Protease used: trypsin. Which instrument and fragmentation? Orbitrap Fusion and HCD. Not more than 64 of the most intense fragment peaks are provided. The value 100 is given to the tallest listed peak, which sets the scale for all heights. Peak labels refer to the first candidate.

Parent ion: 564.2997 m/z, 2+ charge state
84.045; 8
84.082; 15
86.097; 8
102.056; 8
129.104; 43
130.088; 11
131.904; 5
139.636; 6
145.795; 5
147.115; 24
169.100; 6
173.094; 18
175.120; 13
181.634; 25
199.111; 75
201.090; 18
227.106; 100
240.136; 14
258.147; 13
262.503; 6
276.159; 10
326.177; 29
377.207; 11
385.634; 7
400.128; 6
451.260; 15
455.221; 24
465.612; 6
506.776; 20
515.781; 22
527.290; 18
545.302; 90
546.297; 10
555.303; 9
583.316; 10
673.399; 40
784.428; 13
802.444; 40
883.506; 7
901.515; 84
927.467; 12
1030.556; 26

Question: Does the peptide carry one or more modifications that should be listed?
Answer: No.

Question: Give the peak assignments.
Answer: 147.115 = y1 +K; 276.159 = y2 +E; 377.207 = y3 +T; 545.302 = y5 +PA; 673.399 = y6 +K; 802.444 = y7 +E; 901.515 = y8 +V; 451.260 = y8++; 1030.556 = y9 +E; 515.781 = y9++; 227.106 = b2 +PE; 326.177 = b3 +V; 455.221 = b4 +E; 583.316 = b5 +K; 129.104 = y1-H2O; 130.088 = y1-NH3; 258.147 = y2-H2O; 527.290 = y5-H2O; 784.428 = y7-H2O; 883.506 = y8-H2O; 506.776 = y9-H2O++; 199.111 = a2; 555.303 = p-H2O++; 169.100 = int(PA); 173.094 = int(AT); 84.045 = imm E-H2O; 84.082 = imm K-NH3; 102.056 = imm E

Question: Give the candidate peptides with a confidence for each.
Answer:
1. PEVEKPATEK, probability 0.99

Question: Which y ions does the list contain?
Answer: y1, y2, y3, y5, y6, y7, y8 and y9.

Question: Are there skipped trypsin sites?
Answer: There are none.

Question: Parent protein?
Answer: (thale cress) hypothetical protein (At1g56580, A0A178WAJ6), residues 141 to 150.